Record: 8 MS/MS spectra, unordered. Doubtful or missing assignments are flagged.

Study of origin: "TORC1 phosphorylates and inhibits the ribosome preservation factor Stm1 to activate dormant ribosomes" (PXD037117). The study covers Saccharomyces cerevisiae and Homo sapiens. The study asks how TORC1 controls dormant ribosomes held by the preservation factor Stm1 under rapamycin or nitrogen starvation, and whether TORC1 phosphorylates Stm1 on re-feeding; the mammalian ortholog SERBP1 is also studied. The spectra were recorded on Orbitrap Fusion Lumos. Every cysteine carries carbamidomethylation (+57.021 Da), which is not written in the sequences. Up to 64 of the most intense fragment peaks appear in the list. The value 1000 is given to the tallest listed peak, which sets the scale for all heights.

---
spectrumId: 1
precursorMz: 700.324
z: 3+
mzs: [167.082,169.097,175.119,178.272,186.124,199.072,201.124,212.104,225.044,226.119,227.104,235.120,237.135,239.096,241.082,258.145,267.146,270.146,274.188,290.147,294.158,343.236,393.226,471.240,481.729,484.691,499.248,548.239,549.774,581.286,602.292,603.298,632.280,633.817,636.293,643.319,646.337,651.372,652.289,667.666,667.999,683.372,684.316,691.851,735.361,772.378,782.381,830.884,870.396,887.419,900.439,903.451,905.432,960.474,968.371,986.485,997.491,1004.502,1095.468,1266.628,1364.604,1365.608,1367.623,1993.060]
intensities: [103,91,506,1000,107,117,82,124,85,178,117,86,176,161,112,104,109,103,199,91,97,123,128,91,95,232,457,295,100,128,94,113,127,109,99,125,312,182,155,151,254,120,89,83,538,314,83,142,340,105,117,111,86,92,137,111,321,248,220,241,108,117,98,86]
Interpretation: GPGMGVHVPATPQGS(+79.97)PMKDR
Estimated probability: 99%
Runners-up: none found
Elemental formula: C85H140N27O29PS2
Calculated mass: 2097.9489 Da
Backbone bonds with an ion: 8 of 19
Precursor neutral mass: 2097.950 Da
Assigned peaks:
| m/z | ion |
|---|---|
| 169.10 | internal PA |
| 175.12 | y1 |
| 212.10 | b3 |
| 226.12 | internal PQ |
| 237.14 | internal VH |
| 270.15 | internal PAT |
| 290.15 | y2 |
| 294.16 | internal GVH |
| 393.23 | internal GVHV |
| 548.24 | y9++ |
| 549.77 | y10-H3PO4++ |
| 633.82 | y12-H3PO4++ |
| 636.29 | b7 |
| 646.34 | y5 |
| 667.67 | precursor-H3PO4+++ |
| 668.00 | precursor-H3PO4+++ 13C |
| 735.36 | b8 |
| 772.38 | y7-H3PO4 |
| 870.40 | y16-NH3++ |
| 900.44 | y8-H3PO4 |
| 903.45 | b10 |
| 986.49 | b11-H2O |
| 997.49 | y9-H3PO4 |
| 1004.50 | b11 |
| 1095.47 | y9 |
| 1266.63 | y12-H3PO4 |
| 1364.60 | y12 |
| 1365.61 | y12 13C |

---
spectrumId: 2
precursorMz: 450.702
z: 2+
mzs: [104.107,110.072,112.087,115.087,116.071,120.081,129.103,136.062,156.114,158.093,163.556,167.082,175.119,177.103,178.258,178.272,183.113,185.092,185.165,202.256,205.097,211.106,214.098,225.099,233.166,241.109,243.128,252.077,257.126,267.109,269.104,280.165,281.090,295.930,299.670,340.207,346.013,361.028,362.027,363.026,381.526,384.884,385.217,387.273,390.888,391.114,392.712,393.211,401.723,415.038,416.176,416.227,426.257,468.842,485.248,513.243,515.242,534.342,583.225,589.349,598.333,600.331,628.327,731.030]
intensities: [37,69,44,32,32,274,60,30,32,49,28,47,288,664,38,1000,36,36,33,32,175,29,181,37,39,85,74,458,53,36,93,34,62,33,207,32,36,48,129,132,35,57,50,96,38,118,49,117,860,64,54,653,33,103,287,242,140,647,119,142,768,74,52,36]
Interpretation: GFLS(+79.97)PGSR
Estimated probability: 99%
Runners-up: none found
Elemental formula: C36H58N11O14P
Calculated mass: 899.3902 Da
Backbone bonds with an ion: 4 of 7
Precursor neutral mass: 899.389 Da
Assigned peaks:
| m/z | ion |
|---|---|
| 112.09 | imm R-NH3 |
| 120.08 | imm F |
| 158.09 | y1-NH3 |
| 175.12 | y1 |
| 177.10 | a2 |
| 205.10 | b2 |
| 243.13 | y5-H3PO4++ |
| 281.09 | internal LS(+79.97) |
| 299.67 | y6-H3PO4++ |
| 401.72 | precursor-H3PO4++ |
| 416.23 | y4 |
| 485.25 | y5-H3PO4 |
| 583.23 | y5 |
| 598.33 | y6-H3PO4 |
| 628.33 | b7-H3PO4 |

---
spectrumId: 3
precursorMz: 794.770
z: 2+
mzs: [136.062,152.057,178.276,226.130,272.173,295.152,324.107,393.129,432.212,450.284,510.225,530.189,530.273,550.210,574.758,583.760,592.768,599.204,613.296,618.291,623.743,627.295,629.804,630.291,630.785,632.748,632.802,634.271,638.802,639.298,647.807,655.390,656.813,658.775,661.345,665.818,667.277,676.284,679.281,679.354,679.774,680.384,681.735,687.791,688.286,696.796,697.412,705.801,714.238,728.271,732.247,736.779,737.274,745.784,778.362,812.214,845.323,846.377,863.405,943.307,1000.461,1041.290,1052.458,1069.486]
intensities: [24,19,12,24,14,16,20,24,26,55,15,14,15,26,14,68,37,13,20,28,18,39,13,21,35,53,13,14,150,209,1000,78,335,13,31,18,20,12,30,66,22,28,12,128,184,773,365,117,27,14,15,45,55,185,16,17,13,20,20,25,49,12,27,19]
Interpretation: none found
Precursor neutral mass: 1587.525 Da

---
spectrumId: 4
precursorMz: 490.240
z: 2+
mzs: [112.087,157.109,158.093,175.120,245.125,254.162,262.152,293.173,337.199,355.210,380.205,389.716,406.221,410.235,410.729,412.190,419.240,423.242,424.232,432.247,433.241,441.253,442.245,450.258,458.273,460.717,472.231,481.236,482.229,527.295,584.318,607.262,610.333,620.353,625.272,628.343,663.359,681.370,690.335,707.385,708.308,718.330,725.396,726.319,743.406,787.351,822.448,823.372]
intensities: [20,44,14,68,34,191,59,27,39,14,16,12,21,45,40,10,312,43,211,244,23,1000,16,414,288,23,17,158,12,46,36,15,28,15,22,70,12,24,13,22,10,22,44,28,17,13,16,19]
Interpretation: AS(+79.97)LTKHSR
Estimated probability: 95%
Runners-up: ASLT(+79.97)KHSR, probability 5%
Too few site-determining ions to place the modification firmly.
Elemental formula: C37H67N14O15P
Calculated mass: 978.4648 Da
Backbone bonds with an ion: 2 of 7
Precursor neutral mass: 978.465 Da
Assigned peaks (top candidate):
| m/z | ion |
|---|---|
| 112.09 | imm R-NH3 |
| 157.11 | y1-H2O |
| 158.09 | y1-NH3 |
| 175.12 | y1 |
| 245.13 | y2-NH3 |
| 262.15 | y2 |
| 441.25 | precursor-H3PO4++ |
| 481.24 | precursor-H2O++ |
| 620.35 | b6-H3PO4 |
| 690.34 | a6 |
| 707.39 | b7-H3PO4 |
| 718.33 | b6 |
| 787.35 | b7-H2O |

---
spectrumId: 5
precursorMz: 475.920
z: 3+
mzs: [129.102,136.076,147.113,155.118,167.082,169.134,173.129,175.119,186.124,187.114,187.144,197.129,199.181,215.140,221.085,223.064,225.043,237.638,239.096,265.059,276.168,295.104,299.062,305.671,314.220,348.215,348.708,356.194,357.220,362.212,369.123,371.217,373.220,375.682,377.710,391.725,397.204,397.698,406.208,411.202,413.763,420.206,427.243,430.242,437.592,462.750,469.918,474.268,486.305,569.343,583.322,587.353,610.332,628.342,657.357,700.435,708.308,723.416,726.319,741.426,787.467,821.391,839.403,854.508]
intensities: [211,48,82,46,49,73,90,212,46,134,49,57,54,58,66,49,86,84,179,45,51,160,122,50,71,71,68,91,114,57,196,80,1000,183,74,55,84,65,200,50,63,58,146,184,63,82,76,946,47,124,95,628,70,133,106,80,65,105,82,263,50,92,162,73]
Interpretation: KGKS(+79.97)TGSLLTPTR
Estimated probability: 75%
Runners-up: KGKST(+79.97)GSLLTPTR, probability 20%
Too few site-determining ions to place the modification firmly.
Precursor neutral mass: 1424.738 Da
Assigned peaks (top candidate):
| m/z | ion |
|---|---|
| 175.12 | y1 |
| 186.12 | b2 |
| 187.11 | y3++ |
| 187.14 | internal LT-CO |
| 197.13 | internal LT-H2O |
| 215.14 | internal LT |
| 237.64 | y4++ |
| 276.17 | y2 |
| 314.22 | b3 |
| 356.19 | y3-NH3 |
| 371.22 | b8-H3PO4++ |
| 373.22 | y3 |
| 411.20 | b8-H2O++ |
| 420.21 | b8++ |
| 469.92 | precursor-H2O+++ |
| 474.27 | y4 |
| 569.34 | y5-H2O |
| 587.35 | y5 |
| 628.34 | b7-H3PO4 |
| 700.44 | y6 |
| 708.31 | b7-H2O |
| 726.32 | b7 |
| 741.43 | b8-H3PO4 |
| 787.47 | y7 |
| 821.39 | b8-H2O |
| 839.40 | b8 |
| 854.51 | b9-H3PO4 |

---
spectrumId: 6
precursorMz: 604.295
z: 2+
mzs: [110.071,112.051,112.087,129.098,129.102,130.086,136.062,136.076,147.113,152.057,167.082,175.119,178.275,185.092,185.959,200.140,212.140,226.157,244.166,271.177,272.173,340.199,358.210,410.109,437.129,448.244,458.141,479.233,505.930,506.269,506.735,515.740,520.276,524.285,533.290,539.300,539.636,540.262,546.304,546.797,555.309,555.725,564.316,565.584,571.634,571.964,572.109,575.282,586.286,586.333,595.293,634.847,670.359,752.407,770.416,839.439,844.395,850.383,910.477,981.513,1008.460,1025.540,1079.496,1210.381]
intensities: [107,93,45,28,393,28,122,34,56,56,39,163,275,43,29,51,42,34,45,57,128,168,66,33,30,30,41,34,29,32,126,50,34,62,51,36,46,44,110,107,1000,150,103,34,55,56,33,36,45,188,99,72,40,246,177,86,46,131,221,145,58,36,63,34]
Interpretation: KAASPS(+79.97)PQSVR
Estimated probability: 90%
Runners-up: KAAS(+79.97)PSPQSVR, probability 5%
Too few site-determining ions to place the modification firmly.
Elemental formula: C47H83N16O19P
Calculated mass: 1206.5758 Da
Backbone bonds with an ion: 6 of 10
Precursor neutral mass: 1206.575 Da
Assigned peaks (top candidate):
| m/z | ion |
|---|---|
| 112.09 | imm R-NH3 |
| 167.08 | internal SP-H2O |
| 175.12 | y1 |
| 185.09 | internal SP |
| 200.14 | b2 |
| 271.18 | b3 |
| 340.20 | b4-H2O |
| 358.21 | b4 |
| 524.29 | b6-H3PO4 |
| 555.31 | precursor-H3PO4++ |
| 586.33 | y5 |
| 595.29 | precursor-H2O++ |
| 752.41 | y7-H3PO4 |
| 839.44 | y8-H3PO4 |
| 850.38 | y7 |
| 910.48 | y9-H3PO4 |
| 981.51 | y10-H3PO4 |
| 1008.46 | y9 |
| 1079.50 | y10 |

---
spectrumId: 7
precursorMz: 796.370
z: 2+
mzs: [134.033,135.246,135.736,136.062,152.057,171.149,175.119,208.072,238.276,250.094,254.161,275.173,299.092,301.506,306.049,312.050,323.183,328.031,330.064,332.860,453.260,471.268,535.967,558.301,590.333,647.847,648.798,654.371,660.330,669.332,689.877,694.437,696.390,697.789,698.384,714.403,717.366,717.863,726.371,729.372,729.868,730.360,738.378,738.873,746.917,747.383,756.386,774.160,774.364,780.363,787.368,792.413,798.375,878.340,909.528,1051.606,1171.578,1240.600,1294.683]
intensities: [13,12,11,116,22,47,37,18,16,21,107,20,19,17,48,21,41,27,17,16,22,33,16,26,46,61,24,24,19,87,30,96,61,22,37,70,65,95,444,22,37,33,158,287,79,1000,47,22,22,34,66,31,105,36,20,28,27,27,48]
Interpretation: not identified
Precursor neutral mass: 1590.725 Da

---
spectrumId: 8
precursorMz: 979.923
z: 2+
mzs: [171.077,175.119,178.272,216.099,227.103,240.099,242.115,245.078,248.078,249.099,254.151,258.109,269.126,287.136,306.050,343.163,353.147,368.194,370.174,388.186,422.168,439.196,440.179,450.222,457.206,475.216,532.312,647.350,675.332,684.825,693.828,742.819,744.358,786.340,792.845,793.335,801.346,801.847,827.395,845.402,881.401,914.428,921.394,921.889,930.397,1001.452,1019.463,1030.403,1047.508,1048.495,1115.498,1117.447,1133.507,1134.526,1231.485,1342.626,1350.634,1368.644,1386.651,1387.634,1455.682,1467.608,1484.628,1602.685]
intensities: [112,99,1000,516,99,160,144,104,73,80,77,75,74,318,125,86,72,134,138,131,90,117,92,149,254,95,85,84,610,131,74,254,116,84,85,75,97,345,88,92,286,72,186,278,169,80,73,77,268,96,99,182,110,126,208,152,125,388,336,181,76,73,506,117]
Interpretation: TNATSPGVNSSTS(+79.97)PQSTDK
Estimated probability: 95%
Runners-up: none found
Elemental formula: C74H124N23O37P
Calculated mass: 1957.8266 Da
Backbone bonds with an ion: 9 of 18
Precursor neutral mass: 1957.831 Da
Assigned peaks:
| m/z | ion |
|---|---|
| 216.10 | b2 |
| 242.12 | internal SPG |
| 254.15 | internal PGV |
| 269.13 | b3-H2O |
| 287.14 | b3 |
| 343.16 | internal TSPG |
| 368.19 | internal PGVN |
| 370.17 | b4-H2O |
| 388.19 | b4 |
| 450.22 | y4 |
| 457.21 | b5-H2O |
| 475.22 | b5 |
| 675.33 | y6 |
| 693.83 | y14-H3PO4++ |
| 742.82 | y14++ |
| 744.36 | y7-H3PO4 |
| 786.34 | y15++ |
| 845.40 | y8-H3PO4 |
| 1019.46 | y10-H3PO4 |
| 1030.40 | y9 |
| 1117.45 | y10 |
| 1133.51 | y11-H3PO4 |
| 1134.53 | y11-H3PO4 13C |
| 1231.49 | y11 |
| 1386.65 | y14-H3PO4 |
| 1387.63 | y14-H3PO4 13C |
| 1467.61 | y14-NH3 |
| 1484.63 | y14 |